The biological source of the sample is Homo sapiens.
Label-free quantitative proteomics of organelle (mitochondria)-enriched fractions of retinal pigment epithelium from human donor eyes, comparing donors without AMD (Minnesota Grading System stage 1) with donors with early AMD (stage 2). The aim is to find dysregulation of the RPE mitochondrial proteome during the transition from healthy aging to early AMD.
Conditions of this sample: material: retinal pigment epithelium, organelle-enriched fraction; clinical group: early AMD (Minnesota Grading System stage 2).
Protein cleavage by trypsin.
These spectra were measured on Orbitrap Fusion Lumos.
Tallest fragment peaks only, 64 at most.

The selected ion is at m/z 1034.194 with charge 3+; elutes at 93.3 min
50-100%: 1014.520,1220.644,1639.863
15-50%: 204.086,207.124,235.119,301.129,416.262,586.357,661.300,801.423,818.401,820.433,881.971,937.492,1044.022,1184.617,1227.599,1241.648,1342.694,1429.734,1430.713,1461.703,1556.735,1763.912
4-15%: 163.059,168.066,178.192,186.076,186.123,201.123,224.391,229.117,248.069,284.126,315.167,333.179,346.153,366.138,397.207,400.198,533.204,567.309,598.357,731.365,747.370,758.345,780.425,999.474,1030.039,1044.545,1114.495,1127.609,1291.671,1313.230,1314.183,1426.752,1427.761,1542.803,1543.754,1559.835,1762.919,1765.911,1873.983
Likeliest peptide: LDSC(cam)GKPGELGLPHPLSTGGLPVASEDGALR
Reliability: 0.99
Chemical formula: C133H218N38O45S | Matched intensity: 64% | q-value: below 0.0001 | Protein: Solute carrier family 41 member 3 (SLC41A3, Q96GZ6) | Position in protein: 11-41 | Order taken from the database: L1-D2, S3-G5, G8-L12, P13-H14, P22-V23, S25-D27, G28-R31
Explained peaks: [(416.262, "y4"), (747.370, "y7 +SED"), (818.401, "y8 +A"), (1014.520, "y10 +PV"), (1127.609, "y11 +L"), (1184.617, "y12 +G"), (1241.648, "y13 +G"), (1342.694, "y14 +T"), (1429.734, "y15 +S"), (1542.803, "y16 +L"), (1639.863, "y17 +P"), (820.433, "y17²⁺"), (1873.983, "y19 +PH"), (937.492, "y19²⁺"), (1220.644, "y25²⁺"), (229.117, "b2 +LD"), (533.204, "b5 +SC(cam)G"), (661.300, "b6 +K"), (758.345, "b7 +P"), (1227.599, "b12"), (1461.703, "b14 +PH"), (731.365, "b14²⁺"), (1044.022, "b21²⁺"), (201.123, "a2"), (186.123, "GK internal"), (207.124, "PH-CO internal"), (235.119, "PH internal"), (248.069, "SC(cam) internal"), (284.126, "PGE internal"), (346.153, "C(cam)GK internal"), (397.207, "PGEL internal"), (567.309, "PGELGL internal")]